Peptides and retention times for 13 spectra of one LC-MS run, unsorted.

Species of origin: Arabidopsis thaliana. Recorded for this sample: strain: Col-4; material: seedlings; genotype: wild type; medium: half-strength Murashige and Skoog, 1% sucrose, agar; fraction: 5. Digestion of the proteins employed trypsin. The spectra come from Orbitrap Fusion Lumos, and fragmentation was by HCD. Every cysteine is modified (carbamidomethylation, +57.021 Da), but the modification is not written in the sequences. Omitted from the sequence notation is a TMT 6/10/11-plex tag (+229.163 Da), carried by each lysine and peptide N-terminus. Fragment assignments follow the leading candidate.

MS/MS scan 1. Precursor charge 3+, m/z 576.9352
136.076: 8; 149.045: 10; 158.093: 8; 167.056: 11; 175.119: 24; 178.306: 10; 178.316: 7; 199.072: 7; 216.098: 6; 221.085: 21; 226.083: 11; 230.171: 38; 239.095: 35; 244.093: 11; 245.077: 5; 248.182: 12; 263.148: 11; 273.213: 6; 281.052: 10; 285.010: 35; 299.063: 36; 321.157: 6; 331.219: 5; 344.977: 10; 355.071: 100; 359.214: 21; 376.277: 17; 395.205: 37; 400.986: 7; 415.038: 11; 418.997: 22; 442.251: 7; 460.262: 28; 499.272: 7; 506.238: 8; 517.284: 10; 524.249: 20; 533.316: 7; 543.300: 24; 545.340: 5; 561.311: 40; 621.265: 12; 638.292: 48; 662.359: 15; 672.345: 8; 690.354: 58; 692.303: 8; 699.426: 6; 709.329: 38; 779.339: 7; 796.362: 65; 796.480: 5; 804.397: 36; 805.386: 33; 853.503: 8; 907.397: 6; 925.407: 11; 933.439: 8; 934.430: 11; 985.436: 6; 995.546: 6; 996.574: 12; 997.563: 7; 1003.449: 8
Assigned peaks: 175.12 y1; 395.21 y3; 524.25 y4; 638.29 y5; 709.33 y6; 796.36 y7; 925.41 y8; 359.21 b1; 460.26 b2; 561.31 b3; 690.35 b4; 804.40 b5; 933.44 b6; 158.09 y1-NH3; 321.16 y2-NH3; 506.24 y4-H2O; 621.27 y5-NH3; 692.30 y6-NH3; 779.34 y7-NH3; 907.40 y8-H2O; 442.25 b2-H2O; 543.30 b3-H2O; 672.35 b4-H2O; 1003.45 b7-NH3; 331.22 a1; 533.32 a3; 662.36 a4; 216.10 internal-EN-CO; 226.08 internal-EN-H2O; 244.09 internal-EN; 136.08 imm. Y; 230.17 intact tag
Suggested sequence: ETTENESANEGYR
ID confidence: almost certain, 99%
Eluted at 19.5 min

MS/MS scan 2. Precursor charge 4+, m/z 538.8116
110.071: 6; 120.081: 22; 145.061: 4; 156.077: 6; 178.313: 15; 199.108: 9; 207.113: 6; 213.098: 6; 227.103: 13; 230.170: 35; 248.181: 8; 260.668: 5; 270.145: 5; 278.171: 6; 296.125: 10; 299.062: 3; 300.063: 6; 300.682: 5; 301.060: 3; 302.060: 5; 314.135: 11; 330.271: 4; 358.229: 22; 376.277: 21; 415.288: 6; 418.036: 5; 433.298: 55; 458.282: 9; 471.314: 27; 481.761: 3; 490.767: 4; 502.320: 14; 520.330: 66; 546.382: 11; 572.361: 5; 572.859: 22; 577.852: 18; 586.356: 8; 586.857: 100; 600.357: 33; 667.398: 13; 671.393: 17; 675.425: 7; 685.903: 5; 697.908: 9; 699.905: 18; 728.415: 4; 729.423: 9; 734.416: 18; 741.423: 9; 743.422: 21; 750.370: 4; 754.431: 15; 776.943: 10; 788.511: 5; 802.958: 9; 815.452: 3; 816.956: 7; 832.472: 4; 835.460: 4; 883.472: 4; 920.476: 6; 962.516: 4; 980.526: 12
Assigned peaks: 376.28 y1; 433.30 y2; 520.33 y3; 260.67 y3^2+; 667.40 y4; 754.43 y5; 883.47 y6; 980.53 y7; 490.77 y7^2+; 697.91 y9^2+; 741.42 y10^2+; 776.94 y11^2+; 358.23 b1; 471.31 b2; 600.36 b3; 671.39 b4; 815.45 b6; 586.86 b7^2+; 699.91 b9^2+; 743.42 b10^2+; 816.96 b11^2+; 415.29 y2-H2O; 502.32 y3-H2O; 962.52 y7-H2O; 481.76 y7-H2O^2+; 577.85 b7-H2O^2+; 734.42 b10-H2O^2+; 572.36 a3; 145.06 internal-SG; 199.11 internal-PE-CO; 227.10 internal-PE; 296.13 internal-PES-H2O; 314.14 internal-PES; 120.08 imm. F; 230.17 intact tag
Suggested sequence: QLEASGKPESFSGK
ID confidence: almost certain, 99%
Eluted at 50.0 min

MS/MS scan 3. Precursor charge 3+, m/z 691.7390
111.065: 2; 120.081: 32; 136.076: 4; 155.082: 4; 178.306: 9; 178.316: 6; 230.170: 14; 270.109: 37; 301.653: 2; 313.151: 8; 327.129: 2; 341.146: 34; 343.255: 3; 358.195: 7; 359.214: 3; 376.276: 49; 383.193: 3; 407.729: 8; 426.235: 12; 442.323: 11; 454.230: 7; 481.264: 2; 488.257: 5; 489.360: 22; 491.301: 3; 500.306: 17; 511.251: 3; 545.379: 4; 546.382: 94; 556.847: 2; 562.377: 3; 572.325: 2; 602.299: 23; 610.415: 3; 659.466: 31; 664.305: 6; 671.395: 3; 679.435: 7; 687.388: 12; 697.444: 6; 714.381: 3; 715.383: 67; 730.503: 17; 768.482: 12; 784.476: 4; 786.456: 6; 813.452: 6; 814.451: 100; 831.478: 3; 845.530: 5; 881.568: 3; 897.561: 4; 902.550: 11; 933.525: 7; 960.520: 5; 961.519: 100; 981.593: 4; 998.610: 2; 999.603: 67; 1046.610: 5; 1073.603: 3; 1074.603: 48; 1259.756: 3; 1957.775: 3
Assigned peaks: 376.28 y1; 489.36 y2; 546.38 y3; 659.47 y4; 730.50 y5; 845.53 y6; 902.55 y7; 999.60 y8; 500.31 y8^2+; 556.85 y9^2+; 1259.76 y10; 359.21 b1; 488.26 b2; 602.30 b3; 715.38 b4; 814.45 b5; 961.52 b6; 1074.60 b7; 981.59 y8-H2O; 491.30 y8-H2O^2+; 784.48 y13-H2O^2+; 687.39 a4; 786.46 a5; 933.53 a6; 1046.61 a7; 155.08 internal-PG; 270.11 internal-PGD; 341.15 internal-PGDA; 383.19 internal-LPGD; 454.23 internal-PGDAL; 511.25 internal-PGDALG; 120.08 imm. F; 230.17 intact tag
Suggested sequence: EENLVFLPGDALGLK
ID confidence: almost certain, 99%
Eluted at 100.8 min

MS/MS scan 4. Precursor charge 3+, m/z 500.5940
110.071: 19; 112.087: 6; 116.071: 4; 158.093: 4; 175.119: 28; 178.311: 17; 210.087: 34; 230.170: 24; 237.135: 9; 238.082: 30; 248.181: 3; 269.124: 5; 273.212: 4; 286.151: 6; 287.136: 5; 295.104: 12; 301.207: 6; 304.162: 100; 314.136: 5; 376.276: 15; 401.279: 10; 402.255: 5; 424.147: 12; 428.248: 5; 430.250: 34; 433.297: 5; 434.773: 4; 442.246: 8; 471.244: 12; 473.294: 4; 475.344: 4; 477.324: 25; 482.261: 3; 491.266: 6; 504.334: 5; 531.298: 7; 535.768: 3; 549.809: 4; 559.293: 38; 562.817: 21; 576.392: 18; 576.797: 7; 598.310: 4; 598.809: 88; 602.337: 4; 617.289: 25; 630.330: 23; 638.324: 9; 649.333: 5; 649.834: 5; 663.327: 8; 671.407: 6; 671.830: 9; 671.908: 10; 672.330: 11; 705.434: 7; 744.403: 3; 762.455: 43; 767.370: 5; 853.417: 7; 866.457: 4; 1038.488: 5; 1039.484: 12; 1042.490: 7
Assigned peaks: 175.12 y1; 304.16 y2; 617.29 y5; 471.24 y8^2+; 535.77 y9^2+; 301.21 b1; 430.25 b2; 559.29 b3; 630.33 b4; 442.25 b6^2+; 598.81 b9^2+; 663.33 b10^2+; 158.09 y1-NH3; 286.15 y2-H2O; 287.14 y2-NH3; 853.42 y7-NH3; 866.46 b6-NH3; 482.26 b7-NH3^2+; 273.21 a1; 402.26 a2; 531.30 a3; 602.34 a4; 314.14 internal-PTD; 112.09 imm. R-NH3; 230.17 intact tag
Suggested sequence: AEEAPRPTDER
ID confidence: almost certain, 99%
Eluted at 12.9 min

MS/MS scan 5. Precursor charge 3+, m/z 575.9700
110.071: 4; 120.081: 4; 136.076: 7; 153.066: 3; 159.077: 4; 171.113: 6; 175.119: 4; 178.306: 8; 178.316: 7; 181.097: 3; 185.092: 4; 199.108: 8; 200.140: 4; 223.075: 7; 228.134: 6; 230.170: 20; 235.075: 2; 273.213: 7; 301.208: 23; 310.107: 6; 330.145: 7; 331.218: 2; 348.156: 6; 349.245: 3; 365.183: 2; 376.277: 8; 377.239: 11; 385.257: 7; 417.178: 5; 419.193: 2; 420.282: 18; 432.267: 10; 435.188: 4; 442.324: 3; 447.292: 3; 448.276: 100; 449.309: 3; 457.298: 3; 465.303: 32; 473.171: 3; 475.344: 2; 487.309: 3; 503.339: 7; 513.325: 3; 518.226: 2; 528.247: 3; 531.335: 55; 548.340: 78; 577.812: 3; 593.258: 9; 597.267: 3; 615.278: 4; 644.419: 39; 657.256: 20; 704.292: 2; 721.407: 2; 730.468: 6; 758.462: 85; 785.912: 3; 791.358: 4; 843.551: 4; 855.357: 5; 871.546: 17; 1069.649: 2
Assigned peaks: 223.08 y2; 310.11 y3; 473.17 y4; 657.26 y6; 855.36 y8; 331.22 b1; 432.27 b2; 531.34 b3; 644.42 b4; 758.46 b5; 871.55 b6; 1069.65 b8; 159.08 y2-CH4SO; 593.26 y6-CH4SO; 791.36 y8-CH4SO; 513.33 b3-H2O; 503.34 a3; 730.47 a5; 843.55 a6; 330.15 internal-PSY-H2O; 348.16 internal-PSY; 435.19 internal-PSYS; 136.08 imm. Y; 230.17 intact tag
Suggested sequence: TTVINLPTPSYSM(ox)G
ID confidence: almost certain, 99%
Eluted at 79.6 min

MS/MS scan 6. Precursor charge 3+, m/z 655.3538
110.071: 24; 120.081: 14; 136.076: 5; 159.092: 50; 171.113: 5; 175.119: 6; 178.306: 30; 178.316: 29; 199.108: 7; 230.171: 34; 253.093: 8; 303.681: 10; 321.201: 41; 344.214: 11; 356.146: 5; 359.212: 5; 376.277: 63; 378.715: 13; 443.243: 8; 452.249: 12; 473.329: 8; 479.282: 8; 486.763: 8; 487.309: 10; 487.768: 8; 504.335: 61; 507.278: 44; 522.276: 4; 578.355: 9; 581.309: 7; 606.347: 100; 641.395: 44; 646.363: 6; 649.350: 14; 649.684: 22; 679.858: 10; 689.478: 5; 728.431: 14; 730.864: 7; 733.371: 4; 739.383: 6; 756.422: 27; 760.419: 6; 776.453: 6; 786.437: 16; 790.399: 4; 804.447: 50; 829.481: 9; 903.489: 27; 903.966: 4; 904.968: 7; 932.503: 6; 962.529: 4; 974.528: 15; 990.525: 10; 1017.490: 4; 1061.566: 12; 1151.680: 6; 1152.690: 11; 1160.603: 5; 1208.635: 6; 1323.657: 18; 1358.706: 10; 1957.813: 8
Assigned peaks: 376.28 y1; 504.34 y2; 641.40 y3; 321.20 y3^2+; 756.42 y4; 378.72 y4^2+; 903.49 y5; 452.25 y5^2+; 974.53 y6; 487.77 y6^2+; 1160.60 y7; 1358.71 y9; 679.86 y9^2+; 344.21 b1; 507.28 b2; 606.35 b3; 804.45 b5; 990.53 b6; 1061.57 b7; 1208.64 b8; 1323.66 b9; 730.86 b10^2+; 487.31 y2-NH3; 443.24 y5-H2O^2+; 786.44 b5-H2O; 479.28 a2; 578.36 a3; 776.45 a5; 962.53 a6; 649.35 precursor-H2O^3+; 649.68 precursor-NH3^3+; 171.11 internal-PT-CO; 199.11 internal-PT; 253.09 internal-DH; 110.07 imm. H; 120.08 imm. F; 136.08 imm. Y; 159.09 imm. W; 230.17 intact tag
Suggested sequence: NYVPTWAFDHQK
ID confidence: almost certain, 99%
Eluted at 76.8 min

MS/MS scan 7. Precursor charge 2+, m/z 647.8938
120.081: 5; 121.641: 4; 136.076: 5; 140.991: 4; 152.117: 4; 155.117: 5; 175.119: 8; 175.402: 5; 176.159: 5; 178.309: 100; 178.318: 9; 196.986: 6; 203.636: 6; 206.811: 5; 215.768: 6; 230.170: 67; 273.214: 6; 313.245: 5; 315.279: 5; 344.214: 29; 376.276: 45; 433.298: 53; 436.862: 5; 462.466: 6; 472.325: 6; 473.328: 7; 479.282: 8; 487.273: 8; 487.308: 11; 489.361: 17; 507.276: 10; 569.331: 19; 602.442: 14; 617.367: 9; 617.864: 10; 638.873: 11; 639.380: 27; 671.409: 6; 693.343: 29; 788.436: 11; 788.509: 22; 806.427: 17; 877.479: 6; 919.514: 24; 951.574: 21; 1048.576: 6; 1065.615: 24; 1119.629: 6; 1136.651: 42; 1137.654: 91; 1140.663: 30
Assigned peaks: 376.28 y1; 489.36 y2; 602.44 y3; 788.51 y5; 951.57 y6; 344.21 b1; 507.28 b2; 693.34 b4; 806.43 b5; 919.51 b6; 479.28 a2; 639.38 precursor-NH3^2+; 136.08 imm. Y; 230.17 intact tag
Suggested sequence: NYGELLK
ID confidence: highly likely, 95%
Eluted at 63.8 min

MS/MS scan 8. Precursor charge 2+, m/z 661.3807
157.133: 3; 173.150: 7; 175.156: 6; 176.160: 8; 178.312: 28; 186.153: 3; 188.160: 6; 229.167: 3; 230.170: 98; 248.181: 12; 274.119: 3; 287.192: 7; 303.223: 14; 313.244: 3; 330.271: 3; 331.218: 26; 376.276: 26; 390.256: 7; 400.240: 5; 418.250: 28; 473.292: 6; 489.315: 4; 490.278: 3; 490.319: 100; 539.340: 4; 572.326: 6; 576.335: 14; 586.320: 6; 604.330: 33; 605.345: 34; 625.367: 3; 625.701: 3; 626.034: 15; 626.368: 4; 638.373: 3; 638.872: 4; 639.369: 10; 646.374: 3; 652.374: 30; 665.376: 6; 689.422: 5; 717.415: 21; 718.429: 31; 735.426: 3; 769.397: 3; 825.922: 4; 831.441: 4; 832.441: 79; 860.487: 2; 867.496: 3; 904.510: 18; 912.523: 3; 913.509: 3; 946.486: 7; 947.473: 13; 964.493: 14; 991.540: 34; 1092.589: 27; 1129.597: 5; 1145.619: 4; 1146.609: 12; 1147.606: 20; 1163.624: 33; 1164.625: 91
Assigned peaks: 376.28 y1; 490.32 y2; 605.35 y3; 718.43 y4; 904.51 y5; 991.54 y6; 331.22 b1; 418.25 b2; 604.33 b3; 717.42 b4; 832.44 b5; 946.49 b6; 473.29 y2-NH3; 400.24 b2-H2O; 586.32 b3-H2O; 303.22 a1; 390.26 a2; 576.34 a3; 689.42 a4; 652.37 precursor-H2O^2+; 274.12 internal-SW; 230.17 intact tag
Suggested sequence: TSWLDNK
ID confidence: almost certain, 99%
Eluted at 61.4 min

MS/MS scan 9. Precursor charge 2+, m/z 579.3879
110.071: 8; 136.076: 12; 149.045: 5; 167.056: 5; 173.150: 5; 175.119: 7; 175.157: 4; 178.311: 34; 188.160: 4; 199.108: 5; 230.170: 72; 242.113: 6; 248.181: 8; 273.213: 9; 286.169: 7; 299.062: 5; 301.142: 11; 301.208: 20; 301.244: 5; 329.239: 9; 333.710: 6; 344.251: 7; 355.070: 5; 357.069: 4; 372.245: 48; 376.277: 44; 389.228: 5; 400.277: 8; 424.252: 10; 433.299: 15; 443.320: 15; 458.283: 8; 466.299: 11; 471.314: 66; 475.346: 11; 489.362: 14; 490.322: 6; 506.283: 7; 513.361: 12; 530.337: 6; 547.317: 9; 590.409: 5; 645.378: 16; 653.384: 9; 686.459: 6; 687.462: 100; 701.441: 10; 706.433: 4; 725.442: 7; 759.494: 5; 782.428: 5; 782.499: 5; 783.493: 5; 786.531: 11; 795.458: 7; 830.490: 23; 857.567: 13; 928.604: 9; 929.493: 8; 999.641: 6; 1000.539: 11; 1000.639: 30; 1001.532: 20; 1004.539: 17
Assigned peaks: 376.28 y1; 489.36 y2; 590.41 y3; 687.46 y4; 786.53 y5; 857.57 y6; 301.21 b1; 372.25 b2; 471.31 b3; 782.50 b6; 273.21 a1; 344.25 a2; 443.32 a3; 230.17 intact tag
Suggested sequence: AAVPTIK
ID confidence: almost certain, 99%
Eluted at 44.9 min

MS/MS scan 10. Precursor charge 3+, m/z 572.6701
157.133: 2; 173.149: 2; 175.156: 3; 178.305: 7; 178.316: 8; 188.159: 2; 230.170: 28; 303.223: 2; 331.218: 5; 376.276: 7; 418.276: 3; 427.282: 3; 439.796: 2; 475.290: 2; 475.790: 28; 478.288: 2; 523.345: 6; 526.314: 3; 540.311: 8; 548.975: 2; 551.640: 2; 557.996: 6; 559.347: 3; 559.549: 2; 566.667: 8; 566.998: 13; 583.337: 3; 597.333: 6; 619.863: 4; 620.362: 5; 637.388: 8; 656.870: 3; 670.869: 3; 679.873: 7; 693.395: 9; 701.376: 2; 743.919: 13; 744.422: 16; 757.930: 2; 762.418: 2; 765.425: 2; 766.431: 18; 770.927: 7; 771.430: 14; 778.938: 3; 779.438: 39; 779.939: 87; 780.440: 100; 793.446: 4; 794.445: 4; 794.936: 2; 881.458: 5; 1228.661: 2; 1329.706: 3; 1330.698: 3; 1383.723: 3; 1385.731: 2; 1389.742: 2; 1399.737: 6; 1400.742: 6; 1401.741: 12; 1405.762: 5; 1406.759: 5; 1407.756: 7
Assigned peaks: 376.28 y1; 523.35 y2; 637.39 y3; 766.43 y4; 881.46 y5; 619.86 y6^2+; 693.40 y7^2+; 331.22 b1; 478.29 b2; 418.28 b3^2+; 475.79 b4^2+; 540.31 b5^2+; 597.33 b6^2+; 670.87 b7^2+; 620.36 y3-NH3; 303.22 a1; 566.67 precursor-H2O^3+; 567.00 precursor-NH3^3+; 230.17 intact tag
Suggested sequence: TFKDENFK
ID confidence: almost certain, 99%
Eluted at 52.8 min

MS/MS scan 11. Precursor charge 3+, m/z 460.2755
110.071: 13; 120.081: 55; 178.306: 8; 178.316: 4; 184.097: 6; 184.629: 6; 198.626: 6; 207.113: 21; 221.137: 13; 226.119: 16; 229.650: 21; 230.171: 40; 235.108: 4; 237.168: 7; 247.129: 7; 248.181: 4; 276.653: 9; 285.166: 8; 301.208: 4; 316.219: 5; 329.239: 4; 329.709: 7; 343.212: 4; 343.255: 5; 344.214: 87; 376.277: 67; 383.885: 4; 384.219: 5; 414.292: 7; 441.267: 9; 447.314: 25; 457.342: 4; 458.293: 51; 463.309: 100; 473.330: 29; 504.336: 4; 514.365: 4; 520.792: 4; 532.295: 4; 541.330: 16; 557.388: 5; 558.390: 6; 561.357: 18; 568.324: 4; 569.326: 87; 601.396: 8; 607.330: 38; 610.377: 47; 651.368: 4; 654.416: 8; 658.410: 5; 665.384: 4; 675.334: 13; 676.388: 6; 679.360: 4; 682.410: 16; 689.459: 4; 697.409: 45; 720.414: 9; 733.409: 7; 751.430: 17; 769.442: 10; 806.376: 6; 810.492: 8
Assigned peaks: 376.28 y1; 463.31 y2; 610.38 y3; 697.41 y4; 810.49 y5; 344.21 b1; 441.27 b2; 569.33 b3; 682.41 b4; 769.44 b5; 665.38 b4-NH3; 751.43 b5-H2O; 316.22 a1; 541.33 a3; 654.42 a4; 207.11 internal-SF-CO; 226.12 internal-PQ; 235.11 internal-SF; 120.08 imm. F; 230.17 intact tag
Suggested sequence: NPQLSFSK
ID confidence: almost certain, 99%
Eluted at 55.6 min

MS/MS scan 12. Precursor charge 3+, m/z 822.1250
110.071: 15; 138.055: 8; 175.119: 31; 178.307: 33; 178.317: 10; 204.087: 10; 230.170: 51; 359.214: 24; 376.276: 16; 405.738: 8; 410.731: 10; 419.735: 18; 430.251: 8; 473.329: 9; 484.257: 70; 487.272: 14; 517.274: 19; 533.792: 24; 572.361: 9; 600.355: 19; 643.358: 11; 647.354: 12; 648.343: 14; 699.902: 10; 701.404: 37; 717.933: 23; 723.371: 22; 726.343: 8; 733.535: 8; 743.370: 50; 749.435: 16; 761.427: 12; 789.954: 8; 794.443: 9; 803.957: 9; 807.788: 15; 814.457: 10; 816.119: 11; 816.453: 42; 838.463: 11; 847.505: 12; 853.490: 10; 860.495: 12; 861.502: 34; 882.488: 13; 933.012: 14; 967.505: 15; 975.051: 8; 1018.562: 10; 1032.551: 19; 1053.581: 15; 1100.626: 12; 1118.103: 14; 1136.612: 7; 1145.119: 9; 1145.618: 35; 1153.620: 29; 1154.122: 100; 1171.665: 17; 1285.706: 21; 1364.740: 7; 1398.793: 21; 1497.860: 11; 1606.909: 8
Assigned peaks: 175.12 y1; 517.27 y4; 743.37 y6; 1100.63 y7; 1171.67 y8; 1285.71 y9; 643.36 y9^2+; 1398.79 y10; 699.90 y10^2+; 1497.86 y11; 749.44 y11^2+; 882.49 y13^2+; 933.01 y14^2+; 1053.58 y17^2+; 359.21 b1; 430.25 b2; 487.27 b3; 600.36 b4; 701.40 b5; 838.46 b6; 419.74 b6^2+; 967.51 b7; 484.26 b7^2+; 533.79 b8^2+; 647.35 b10^2+; 1364.74 b11; 861.50 b12^2+; 1145.62 b17^2+; 726.34 y6-NH3; 410.73 b6-H2O^2+; 572.36 a4; 816.12 precursor-H2O^3+; 816.45 precursor-NH3^3+; 110.07 imm. H; 230.17 intact tag
Suggested sequence: EAGITHEVLNAKPENVER
ID confidence: almost certain, 99%
Further peaks fit a co-eluting peptide: DTTTIVGDGSTEEVVKK, 3+, precursor 822.80. Ions: 376.28 y1; 648.34 b4; 733.54 y2; 761.43 b5; 860.50 b6; 1606.91 y11
Eluted at 56.6 min

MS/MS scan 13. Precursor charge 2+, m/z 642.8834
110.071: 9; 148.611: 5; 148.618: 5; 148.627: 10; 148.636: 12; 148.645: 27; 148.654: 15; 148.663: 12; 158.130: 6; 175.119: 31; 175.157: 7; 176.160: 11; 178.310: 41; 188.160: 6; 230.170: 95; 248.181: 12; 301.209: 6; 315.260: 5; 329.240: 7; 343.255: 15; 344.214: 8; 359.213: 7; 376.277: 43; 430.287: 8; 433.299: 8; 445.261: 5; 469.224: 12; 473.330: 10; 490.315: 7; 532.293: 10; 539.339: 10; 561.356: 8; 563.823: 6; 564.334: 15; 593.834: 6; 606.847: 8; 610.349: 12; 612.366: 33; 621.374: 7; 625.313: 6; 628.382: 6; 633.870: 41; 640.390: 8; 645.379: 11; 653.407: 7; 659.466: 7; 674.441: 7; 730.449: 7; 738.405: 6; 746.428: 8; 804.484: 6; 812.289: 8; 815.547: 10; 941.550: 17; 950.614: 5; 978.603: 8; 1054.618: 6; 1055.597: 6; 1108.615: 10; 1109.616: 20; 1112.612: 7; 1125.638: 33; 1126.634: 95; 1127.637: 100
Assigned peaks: 376.28 y1; 539.34 y2; 640.39 y3; 941.55 y6; 344.21 b1; 445.26 b2; 532.29 b3; 645.38 b4; 746.43 b5; 230.17 intact tag
Suggested sequence: NTSITYK
ID confidence: almost certain, 98%
Eluted at 34.6 min